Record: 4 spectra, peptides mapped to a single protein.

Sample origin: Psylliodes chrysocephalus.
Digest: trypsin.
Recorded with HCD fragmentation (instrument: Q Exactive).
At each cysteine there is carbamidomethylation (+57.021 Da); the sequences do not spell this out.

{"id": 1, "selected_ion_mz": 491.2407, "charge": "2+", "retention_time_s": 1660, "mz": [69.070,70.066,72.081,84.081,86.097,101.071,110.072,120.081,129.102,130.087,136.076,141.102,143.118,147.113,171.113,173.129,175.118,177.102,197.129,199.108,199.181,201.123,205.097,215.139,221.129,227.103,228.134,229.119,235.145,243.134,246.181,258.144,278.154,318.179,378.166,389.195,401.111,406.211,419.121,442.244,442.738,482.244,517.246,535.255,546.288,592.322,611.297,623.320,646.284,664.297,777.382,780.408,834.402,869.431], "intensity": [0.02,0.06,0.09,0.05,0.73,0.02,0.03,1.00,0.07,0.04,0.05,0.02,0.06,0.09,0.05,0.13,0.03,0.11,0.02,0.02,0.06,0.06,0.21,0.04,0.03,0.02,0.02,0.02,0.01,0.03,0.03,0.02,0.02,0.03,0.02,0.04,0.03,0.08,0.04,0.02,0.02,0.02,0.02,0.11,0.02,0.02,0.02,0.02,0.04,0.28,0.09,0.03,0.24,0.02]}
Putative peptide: FGIEECVK (prob. 99%)
Assignments: immonium V (72.081) | immonium K-NH3 (84.081) | immonium L/I (86.097) | immonium F (120.081) | y1-H2O+ (129.102) | y1-NH3+ (130.087) | int. GI-CO (143.118) | y1+ (147.113) | int. GI (171.113) | a2+ (177.102) | b2+ (205.097) | int. IE-CO (215.139) | int. IE (243.134) | y2+ (246.181) | b3+ (318.179) | y6++ (389.195) | int. EEC-H2O (401.111) | y3+ (406.211) | int. EEC (419.121) | y4-H2O+ (517.246) | y4+ (535.255) | y5-H2O+ (646.284) | y5+ (664.297) | y6+ (777.382) | y7+ (834.402)

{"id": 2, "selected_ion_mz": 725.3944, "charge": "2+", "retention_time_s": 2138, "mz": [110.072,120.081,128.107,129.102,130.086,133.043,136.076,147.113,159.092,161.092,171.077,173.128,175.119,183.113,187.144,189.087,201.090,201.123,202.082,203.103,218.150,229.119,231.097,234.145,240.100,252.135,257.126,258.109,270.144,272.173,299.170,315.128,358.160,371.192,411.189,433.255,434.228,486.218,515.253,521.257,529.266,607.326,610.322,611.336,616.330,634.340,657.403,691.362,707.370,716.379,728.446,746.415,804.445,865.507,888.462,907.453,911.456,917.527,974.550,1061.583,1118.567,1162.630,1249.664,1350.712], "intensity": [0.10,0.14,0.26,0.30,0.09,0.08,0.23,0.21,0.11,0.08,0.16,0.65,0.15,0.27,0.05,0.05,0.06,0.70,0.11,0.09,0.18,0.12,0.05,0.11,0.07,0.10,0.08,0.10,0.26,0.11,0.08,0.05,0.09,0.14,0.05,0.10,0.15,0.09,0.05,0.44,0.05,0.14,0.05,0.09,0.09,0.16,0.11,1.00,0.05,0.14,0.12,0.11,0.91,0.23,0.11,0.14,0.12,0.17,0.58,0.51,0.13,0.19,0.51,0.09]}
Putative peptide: VTSTSGILGISSEAK (prob. 99%)
Assignments: y1-H2O+ (129.102) | y1-NH3+ (130.086) | y1+ (147.113) | int. TS-CO (161.092) | int. TS-H2O (171.077) | a2+ (173.128) | b2-H2O+ (183.113) | int. TS (189.087) | b2+ (201.123) | y2+ (218.150) | b3-H2O+ (270.144) | b4-H2O+ (371.192) | y4+ (434.228) | y5+ (521.257) | y6-H2O+ (616.330) | y6+ (634.340) | y7+ (691.362) | y8+ (804.445) | y9+ (917.527) | y10+ (974.550) | y11+ (1061.583) | y12+ (1162.630) | y13+ (1249.664) | y14+ (1350.712)

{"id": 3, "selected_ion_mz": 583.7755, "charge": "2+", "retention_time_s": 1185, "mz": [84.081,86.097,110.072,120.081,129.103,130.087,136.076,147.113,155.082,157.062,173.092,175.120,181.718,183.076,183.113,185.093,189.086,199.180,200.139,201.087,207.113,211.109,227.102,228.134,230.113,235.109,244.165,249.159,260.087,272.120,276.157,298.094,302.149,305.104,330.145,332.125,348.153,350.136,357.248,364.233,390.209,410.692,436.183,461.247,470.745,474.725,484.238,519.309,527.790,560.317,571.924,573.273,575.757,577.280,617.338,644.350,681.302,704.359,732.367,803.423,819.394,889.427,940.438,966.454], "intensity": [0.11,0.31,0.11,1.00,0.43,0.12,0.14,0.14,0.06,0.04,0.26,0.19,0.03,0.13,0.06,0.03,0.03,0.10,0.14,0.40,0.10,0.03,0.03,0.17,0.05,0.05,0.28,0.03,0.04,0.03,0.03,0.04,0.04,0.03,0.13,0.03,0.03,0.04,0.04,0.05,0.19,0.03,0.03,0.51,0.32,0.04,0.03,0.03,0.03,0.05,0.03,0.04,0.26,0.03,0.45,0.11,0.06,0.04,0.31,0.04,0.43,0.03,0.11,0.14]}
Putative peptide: EAFSDGVASQR (prob. 99%)
Assignments: immonium F (120.081) | a2+ (173.092) | y1+ (175.120) | b2-H2O+ (183.076) | b2+ (201.087) | int. FS-CO (207.113) | int. GVA (228.134) | int. FS (235.109) | int. SDG (260.087) | b3-H2O+ (330.145) | int. FSD-H2O (332.125) | b3+ (348.153) | int. FSD (350.136) | y3+ (390.209) | y4+ (461.247) | y9-H2O++ (474.725) | y5+ (560.317) | y6+ (617.338) | y7+ (732.367) | y8+ (819.394) | y9+ (966.454)

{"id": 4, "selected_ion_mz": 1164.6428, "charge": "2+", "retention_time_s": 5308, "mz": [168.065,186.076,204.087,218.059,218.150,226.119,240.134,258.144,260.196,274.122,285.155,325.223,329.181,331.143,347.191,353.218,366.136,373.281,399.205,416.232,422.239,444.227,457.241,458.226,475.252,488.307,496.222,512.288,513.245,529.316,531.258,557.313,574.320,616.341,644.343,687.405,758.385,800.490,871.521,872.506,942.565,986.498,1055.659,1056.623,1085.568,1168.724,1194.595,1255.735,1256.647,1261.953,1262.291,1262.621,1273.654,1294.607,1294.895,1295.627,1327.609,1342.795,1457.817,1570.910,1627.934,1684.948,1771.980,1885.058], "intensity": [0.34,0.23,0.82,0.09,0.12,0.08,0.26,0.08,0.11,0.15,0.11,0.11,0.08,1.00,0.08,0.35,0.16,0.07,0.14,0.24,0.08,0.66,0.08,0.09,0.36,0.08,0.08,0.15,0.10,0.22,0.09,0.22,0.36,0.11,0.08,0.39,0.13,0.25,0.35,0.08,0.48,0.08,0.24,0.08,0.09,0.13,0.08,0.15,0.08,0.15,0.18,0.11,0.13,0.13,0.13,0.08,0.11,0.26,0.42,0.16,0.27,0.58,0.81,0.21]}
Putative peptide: IGCLLSGGLDSSLIAALLVQEAK (prob. 99%)
Assignments: int. GC (218.059) | y2+ (218.150) | int. LSG-H2O (240.134) | int. LSG (258.144) | int. CL (274.122) | y3-H2O+ (329.181) | b3+ (331.143) | y3+ (347.191) | a4+ (416.232) | b4+ (444.227) | y4-H2O+ (457.241) | y4-NH3+ (458.226) | y4+ (475.252) | a5+ (529.316) | b5+ (557.313) | y5+ (574.320) | b6+ (644.343) | y6+ (687.405) | b8+ (758.385) | y7+ (800.490) | y8+ (871.521) | y9+ (942.565) | b10+ (986.498) | y10+ (1055.659) | y11+ (1168.724) | b13+ (1273.654) | y13+ (1342.795) | y14+ (1457.817) | y15+ (1570.910) | y16+ (1627.934) | y17+ (1684.948) | y18+ (1771.980) | y19+ (1885.058)

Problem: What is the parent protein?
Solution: Asparagine synthetase [glutamine-hydrolyzing] (PSYICH_LOCUS772, A0A9P0CJG6).

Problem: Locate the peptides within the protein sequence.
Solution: FGIEECVK (109-116), VTSTSGILGISSEAK (149-163), IGCLLSGGLDSSLIAALLVQEAK (251-273), EAFSDGVASQR (466-476).

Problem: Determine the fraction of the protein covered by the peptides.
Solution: 57 of 564 residues; coverage 10%.